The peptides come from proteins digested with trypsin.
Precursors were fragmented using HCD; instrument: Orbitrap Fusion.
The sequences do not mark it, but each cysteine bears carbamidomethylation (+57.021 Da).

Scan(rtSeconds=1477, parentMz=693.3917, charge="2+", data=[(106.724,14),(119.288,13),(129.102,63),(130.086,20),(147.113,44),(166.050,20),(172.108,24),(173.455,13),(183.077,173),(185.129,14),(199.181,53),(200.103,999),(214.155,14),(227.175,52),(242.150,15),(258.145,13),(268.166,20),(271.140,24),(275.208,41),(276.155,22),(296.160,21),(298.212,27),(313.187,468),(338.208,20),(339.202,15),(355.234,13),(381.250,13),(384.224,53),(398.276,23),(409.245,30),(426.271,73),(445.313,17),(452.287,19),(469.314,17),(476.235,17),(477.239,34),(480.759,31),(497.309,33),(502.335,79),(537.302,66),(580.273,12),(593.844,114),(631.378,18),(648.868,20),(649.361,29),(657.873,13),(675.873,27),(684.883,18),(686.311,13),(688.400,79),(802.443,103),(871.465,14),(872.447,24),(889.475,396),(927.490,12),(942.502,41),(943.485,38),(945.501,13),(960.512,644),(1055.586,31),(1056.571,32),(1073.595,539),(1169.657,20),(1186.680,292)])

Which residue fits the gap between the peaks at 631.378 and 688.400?
The spacing comes out at 57.022. That corresponds to glycine (G), residue mass 57.021.

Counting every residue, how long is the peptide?
Number of residues: 14.

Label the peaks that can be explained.
129.102 = y1-18, 130.086 = y1-17, 147.113 = y1, 172.108 = a2, 183.077 = b2-17, 185.129 = internal-LA, 199.181 = internal-IL-28, 200.103 = b2, 214.155 = internal-QI-28, 227.175 = internal-IL, 242.150 = internal-QI, 275.208 = y2, 296.160 = b3-17, 298.212 = internal-ILA, 313.187 = b3, 355.234 = internal-QIL, 398.276 = a4, 409.245 = b4-17, 426.271 = b4, 445.313 = y4, 469.314 = a5, 480.759 = y10^2+, 497.309 = b5, 502.335 = y5, 537.302 = y11^2+, 593.844 = y12^2+, 631.378 = y6, 648.868 = y13-18^2+, 649.361 = y13-17^2+, 657.873 = y13^2+, 684.883 = precursor-17^2+, 688.400 = y7, 802.443 = y8, 871.465 = y9-18, 872.447 = y9-17, 889.475 = y9, 942.502 = y10-18, 943.485 = y10-17, 960.512 = y10, 1055.586 = y11-18, 1056.571 = y11-17, 1073.595 = y11, 1169.657 = y12-17, 1186.680 = y12

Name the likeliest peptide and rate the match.
AQILASNGEGGLKK [0.99]

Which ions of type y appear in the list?
y1, y2, y4, y5, y6, y7, y8, y9, y10, y11, y12 and y13.

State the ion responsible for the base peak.
At m/z 200.103: b2, corresponding to the first 2 residues (AQ), charge 1+.

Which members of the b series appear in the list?
b2, b3, b4 and b5.

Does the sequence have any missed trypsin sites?
The sequence shows 1: after K13.